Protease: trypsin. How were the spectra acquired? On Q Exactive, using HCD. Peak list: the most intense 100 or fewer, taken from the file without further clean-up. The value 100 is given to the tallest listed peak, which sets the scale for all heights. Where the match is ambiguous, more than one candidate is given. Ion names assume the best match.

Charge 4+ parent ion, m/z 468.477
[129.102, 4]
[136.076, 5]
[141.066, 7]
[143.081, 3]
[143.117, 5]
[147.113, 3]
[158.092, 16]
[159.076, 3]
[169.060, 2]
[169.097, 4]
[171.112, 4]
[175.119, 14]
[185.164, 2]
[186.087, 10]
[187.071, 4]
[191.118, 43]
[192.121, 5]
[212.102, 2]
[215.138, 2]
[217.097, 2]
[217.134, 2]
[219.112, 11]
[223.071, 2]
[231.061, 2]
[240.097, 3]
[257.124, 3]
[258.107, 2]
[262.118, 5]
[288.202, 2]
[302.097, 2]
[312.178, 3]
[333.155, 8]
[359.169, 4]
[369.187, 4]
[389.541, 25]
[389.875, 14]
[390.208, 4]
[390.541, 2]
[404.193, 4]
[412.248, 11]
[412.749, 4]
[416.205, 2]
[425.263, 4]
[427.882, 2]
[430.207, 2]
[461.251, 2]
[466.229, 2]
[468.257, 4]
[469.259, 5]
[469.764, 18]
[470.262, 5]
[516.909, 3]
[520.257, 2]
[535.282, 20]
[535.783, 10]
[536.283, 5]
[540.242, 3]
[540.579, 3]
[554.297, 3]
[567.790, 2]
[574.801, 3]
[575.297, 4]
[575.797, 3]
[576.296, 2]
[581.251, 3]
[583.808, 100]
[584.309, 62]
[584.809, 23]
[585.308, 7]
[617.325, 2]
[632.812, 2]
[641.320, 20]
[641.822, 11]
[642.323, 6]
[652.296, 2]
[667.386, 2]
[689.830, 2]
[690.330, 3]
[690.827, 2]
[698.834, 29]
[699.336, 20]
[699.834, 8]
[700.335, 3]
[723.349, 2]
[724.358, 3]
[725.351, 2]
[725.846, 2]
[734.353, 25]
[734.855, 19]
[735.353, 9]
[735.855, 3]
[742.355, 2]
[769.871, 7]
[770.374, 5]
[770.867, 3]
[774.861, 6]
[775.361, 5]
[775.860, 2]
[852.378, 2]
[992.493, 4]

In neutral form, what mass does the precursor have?
Using (m/z − 1.00728) × 4, the mass is 1869.879 Da.

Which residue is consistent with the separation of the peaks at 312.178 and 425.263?
The two peaks differ by 113.085; this matches leucine or isoleucine (L/I), residue mass 113.084.

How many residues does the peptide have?
Residues: 16.

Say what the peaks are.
[(175.12, "y1"), (312.18, "y2"), (425.26, "y3"), (667.39, "y5"), (412.25, "y6++"), (535.28, "y8++"), (583.81, "y9++"), (389.54, "y9+++"), (641.32, "y10++"), (427.88, "y10+++"), (698.83, "y11++"), (466.23, "y11+++"), (734.35, "y12++"), (769.87, "y13++"), (219.11, "b2"), (333.16, "b3"), (404.19, "b4"), (158.09, "y1-NH3"), (461.25, "y7-NH3++"), (574.80, "y9-H2O++"), (575.30, "y9-NH3++"), (632.81, "y10-NH3++"), (689.83, "y11-H2O++"), (725.35, "y12-H2O++"), (191.12, "a2"), (143.08, "AA internal"), (159.08, "AD-CO internal"), (186.09, "NA internal"), (187.07, "AD internal"), (231.06, "DD internal"), (257.12, "NAA internal"), (258.11, "AAD internal"), (262.12, "FN internal"), (302.10, "ADD internal"), (742.36, "PMDRLE internal"), (192.12, "a2 isotope"), (389.88, "y9+++ isotope"), (390.21, "y9+++ 2nd isotope"), (390.54, "y9+++ 3rd isotope"), (412.75, "y6++ isotope"), (535.78, "y8++ isotope"), (536.28, "y8++ 2nd isotope"), (575.80, "y9-NH3++ isotope"), (576.30, "y9-NH3++ 2nd isotope"), (584.31, "y9++ isotope"), (584.81, "y9++ 2nd isotope"), (585.31, "y9++ 3rd isotope"), (641.82, "y10++ isotope"), (642.32, "y10++ 2nd isotope"), (690.33, "y11-H2O++ isotope"), (690.83, "y11-H2O++ 2nd isotope"), (699.34, "y11++ isotope"), (699.83, "y11++ 2nd isotope"), (700.34, "y11++ 3rd isotope"), (725.85, "y12-H2O++ isotope"), (734.86, "y12++ isotope"), (735.35, "y12++ 2nd isotope"), (735.86, "y12++ 3rd isotope"), (770.37, "y13++ isotope")]

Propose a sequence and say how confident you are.
AFNAADDPMDRLEIHR
Posterior probability: 0.99
Competing matches: none close

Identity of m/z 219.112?
It is b2 at m/z 219.112: the first 2 residues (AF), charge 1+.